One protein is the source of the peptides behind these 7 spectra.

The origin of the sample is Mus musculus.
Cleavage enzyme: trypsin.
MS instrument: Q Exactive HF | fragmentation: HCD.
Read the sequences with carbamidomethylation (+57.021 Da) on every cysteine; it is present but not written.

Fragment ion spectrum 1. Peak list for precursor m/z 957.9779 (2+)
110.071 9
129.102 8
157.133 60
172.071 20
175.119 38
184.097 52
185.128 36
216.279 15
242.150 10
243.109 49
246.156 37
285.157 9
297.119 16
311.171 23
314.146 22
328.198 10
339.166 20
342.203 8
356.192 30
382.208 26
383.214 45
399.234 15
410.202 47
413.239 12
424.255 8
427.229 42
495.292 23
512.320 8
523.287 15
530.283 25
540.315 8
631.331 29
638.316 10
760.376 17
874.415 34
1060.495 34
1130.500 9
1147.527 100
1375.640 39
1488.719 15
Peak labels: [(110.071, "immonium H"), (157.133, "a2"), (172.071, "internal GN"), (175.119, "y1"), (185.128, "b2"), (242.150, "b3"), (243.109, "internal GNA"), (246.156, "y2"), (285.157, "internal IGN"), (328.198, "a4"), (339.166, "b4-NH3"), (342.203, "internal LK(+100.02)"), (356.192, "b4"), (383.214, "y3"), (399.234, "a5"), (410.202, "b5-NH3"), (413.239, "internal ALK(+100.02)"), (427.229, "b5"), (512.320, "a6"), (523.287, "b6-NH3"), (530.283, "y4"), (540.315, "b6"), (631.331, "y5"), (760.376, "y6"), (874.415, "y7"), (1060.495, "y8"), (1130.500, "y9-NH3"), (1147.527, "y9"), (1375.640, "y10"), (1488.719, "y11")]
Match: AIGNALK(+100.02)SWNETFHAR
How sure: 0.99
Could also be: nothing close

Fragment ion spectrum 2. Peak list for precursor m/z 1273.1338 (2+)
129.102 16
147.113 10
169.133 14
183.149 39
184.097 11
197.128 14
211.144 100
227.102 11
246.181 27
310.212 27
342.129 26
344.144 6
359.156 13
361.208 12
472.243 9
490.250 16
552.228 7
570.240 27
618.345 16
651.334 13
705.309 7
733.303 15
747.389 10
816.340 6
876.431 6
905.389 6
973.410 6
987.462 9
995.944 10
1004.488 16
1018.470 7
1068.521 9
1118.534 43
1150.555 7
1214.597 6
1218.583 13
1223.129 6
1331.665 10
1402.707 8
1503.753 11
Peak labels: [(129.102, "y1-H2O"), (147.113, "y1"), (169.133, "internal PV-CO"), (183.149, "a2"), (197.128, "internal PV"), (211.144, "b2"), (227.102, "internal PE"), (246.181, "y2"), (310.212, "b3"), (342.129, "internal PED"), (344.144, "internal DK(+100.02)"), (361.208, "y3"), (472.243, "y4-H2O"), (490.250, "y4"), (570.240, "internal PEDK(+100.02)"), (618.345, "y5"), (651.334, "b6"), (733.303, "internal PEDK(+100.02)Y"), (747.389, "y6"), (876.431, "y7"), (987.462, "y8-NH3"), (1004.488, "y8"), (1118.534, "y18²⁺"), (1214.597, "b10"), (1218.583, "y10"), (1331.665, "y11"), (1402.707, "y12"), (1503.753, "y13")]
Match: IPVPEDK(+100.02)YTALVDQEEKEDVK
How sure: 0.99
Could also be: nothing close

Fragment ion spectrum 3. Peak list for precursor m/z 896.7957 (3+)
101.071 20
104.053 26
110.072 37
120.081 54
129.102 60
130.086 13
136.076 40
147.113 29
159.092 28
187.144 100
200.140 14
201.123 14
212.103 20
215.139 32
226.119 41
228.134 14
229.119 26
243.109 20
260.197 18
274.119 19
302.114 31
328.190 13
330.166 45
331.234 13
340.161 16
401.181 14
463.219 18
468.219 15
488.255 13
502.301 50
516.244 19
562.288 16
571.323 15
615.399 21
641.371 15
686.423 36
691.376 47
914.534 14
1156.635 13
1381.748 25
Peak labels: [(101.071, "immonium Q"), (104.053, "immonium M"), (120.081, "immonium F"), (129.102, "y1-H2O"), (130.086, "y1-NH3"), (147.113, "y1"), (159.092, "immonium W"), (187.144, "a2"), (201.123, "internal ID-CO"), (215.139, "b2"), (226.119, "internal PQ"), (229.119, "internal ID"), (243.109, "internal QN"), (260.197, "y2"), (274.119, "internal DW-CO"), (302.114, "internal DW"), (330.166, "b3"), (331.234, "y3"), (340.161, "internal PQN"), (401.181, "internal DWV"), (463.219, "internal SFVE"), (468.219, "internal PQNQ"), (502.301, "y5"), (516.244, "b4"), (686.423, "y7"), (691.376, "y12²⁺"), (914.534, "y8"), (1156.635, "y10"), (1381.748, "y12")]
Match: TIDWVSFVEVMPQNQK(+100.02)AIGNALK
How sure: 0.99
Could also be: nothing close

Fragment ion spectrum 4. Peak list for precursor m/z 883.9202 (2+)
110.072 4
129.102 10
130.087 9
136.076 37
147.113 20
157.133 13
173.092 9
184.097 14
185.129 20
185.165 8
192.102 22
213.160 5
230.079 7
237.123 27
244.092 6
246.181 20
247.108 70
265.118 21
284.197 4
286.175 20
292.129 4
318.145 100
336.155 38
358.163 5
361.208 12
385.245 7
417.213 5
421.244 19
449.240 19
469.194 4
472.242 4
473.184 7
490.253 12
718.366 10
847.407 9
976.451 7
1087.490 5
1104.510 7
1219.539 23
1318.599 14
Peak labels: [(129.102, "y1-H2O"), (130.087, "y1-NH3"), (136.076, "immonium Y"), (147.113, "y1"), (157.133, "internal AL-CO"), (173.092, "internal TA"), (185.129, "internal AL"), (185.165, "internal LV-CO"), (213.160, "internal LV"), (237.123, "a2"), (244.092, "internal DQ"), (246.181, "y2"), (247.108, "b2-H2O"), (265.118, "b2"), (284.197, "internal ALV"), (286.175, "internal TAL"), (318.145, "b3-H2O"), (336.155, "b3"), (358.163, "internal EK(+100.02)"), (361.208, "y3"), (385.245, "internal TALV"), (421.244, "a4"), (449.240, "b4"), (472.242, "y4-H2O"), (490.253, "y4"), (718.366, "y5"), (847.407, "y6"), (976.451, "y7"), (1087.490, "y8-NH3"), (1104.510, "y8"), (1219.539, "y9"), (1318.599, "y10")]
Match: YTALVDQEEK(+100.02)EDVK
How sure: 0.99
Could also be: nothing close

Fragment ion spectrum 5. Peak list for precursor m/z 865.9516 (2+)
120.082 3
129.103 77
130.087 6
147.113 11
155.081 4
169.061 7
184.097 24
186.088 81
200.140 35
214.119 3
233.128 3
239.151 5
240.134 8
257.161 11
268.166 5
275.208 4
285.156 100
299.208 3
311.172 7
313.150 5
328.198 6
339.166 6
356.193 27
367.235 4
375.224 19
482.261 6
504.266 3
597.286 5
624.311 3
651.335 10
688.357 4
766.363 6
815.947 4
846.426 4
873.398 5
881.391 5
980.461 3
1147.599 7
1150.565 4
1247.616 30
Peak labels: [(120.082, "immonium F"), (129.103, "y1-H2O"), (130.087, "y1-NH3"), (147.113, "y1"), (155.081, "internal PG"), (169.061, "b2-NH3"), (186.088, "b2"), (200.140, "internal AK"), (214.119, "internal NV"), (257.161, "a3"), (268.166, "internal PGL"), (285.156, "b3"), (299.208, "internal VAK"), (311.172, "b7-NH3²⁺"), (328.198, "a4"), (339.166, "b4-NH3"), (356.193, "b4"), (367.235, "internal PGLV"), (375.224, "y2"), (482.261, "internal PGLVD"), (504.266, "y3"), (597.286, "internal PGLVDD"), (624.311, "y10²⁺"), (651.335, "y4"), (688.357, "y11²⁺"), (766.363, "y5"), (881.391, "y6"), (980.461, "y7"), (1150.565, "y9"), (1247.616, "y10")]
Match: ANVAKPGLVDDFEK(+100.02)K
How sure: 0.99
Could also be: nothing close

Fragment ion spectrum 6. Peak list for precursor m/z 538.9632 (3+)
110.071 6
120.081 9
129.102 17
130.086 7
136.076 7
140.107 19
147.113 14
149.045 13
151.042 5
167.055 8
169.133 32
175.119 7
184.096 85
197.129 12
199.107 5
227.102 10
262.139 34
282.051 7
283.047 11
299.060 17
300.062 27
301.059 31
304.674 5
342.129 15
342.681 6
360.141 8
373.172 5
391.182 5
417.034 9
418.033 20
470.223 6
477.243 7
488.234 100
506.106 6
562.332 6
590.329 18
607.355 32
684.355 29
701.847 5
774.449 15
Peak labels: [(129.102, "y1-H2O"), (130.086, "y1-NH3"), (136.076, "immonium Y"), (147.113, "y1"), (262.139, "y2"), (342.129, "internal PED"), (342.681, "y6²⁺"), (373.172, "y3-H2O"), (391.182, "y3"), (470.223, "y4-H2O"), (477.243, "b4"), (488.234, "y4"), (562.332, "a5"), (590.329, "b5"), (684.355, "y6")]
Match: KYNALK(+100.02)IPVPEDK
How sure: 0.98
Could also be: nothing close

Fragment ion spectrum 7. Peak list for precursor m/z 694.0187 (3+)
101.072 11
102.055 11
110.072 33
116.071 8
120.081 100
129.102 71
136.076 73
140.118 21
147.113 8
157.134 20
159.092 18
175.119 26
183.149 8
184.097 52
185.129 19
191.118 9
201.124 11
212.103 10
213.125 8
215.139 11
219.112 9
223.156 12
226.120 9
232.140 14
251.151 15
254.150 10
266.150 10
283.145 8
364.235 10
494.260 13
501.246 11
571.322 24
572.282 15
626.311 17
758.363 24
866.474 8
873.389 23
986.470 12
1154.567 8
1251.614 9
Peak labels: [(102.055, "immonium E"), (136.076, "immonium Y"), (157.134, "a2"), (159.092, "immonium W"), (175.119, "y1"), (185.129, "b2"), (254.150, "b3-H2O"), (266.150, "internal PPA"), (494.260, "internal K(+100.02)PPA"), (501.246, "y3"), (572.282, "y4"), (626.311, "y10²⁺"), (758.363, "y5"), (873.389, "y6"), (986.470, "y7"), (1154.567, "y9"), (1251.614, "y10")]
Match: LASLSEK(+100.02)PPAIDWAYYR
How sure: 0.99
Could also be: nothing close

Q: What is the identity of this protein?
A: ATP synthase peripheral stalk subunit d, mitochondrial (Atp5pd, Q9DCX2).

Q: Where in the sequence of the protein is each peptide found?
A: TIDWVSFVEVMPQNQKAIGNALK (10-32), AIGNALKSWNETFHAR (26-41), LASLSEKPPAIDWAYYR (42-58), ANVAKPGLVDDFEKK (59-73), KYNALKIPVPEDK (73-85), IPVPEDKYTALVDQEEKEDVK (79-99), YTALVDQEEKEDVK (86-99).

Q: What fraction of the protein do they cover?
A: 90/161 residues (56%).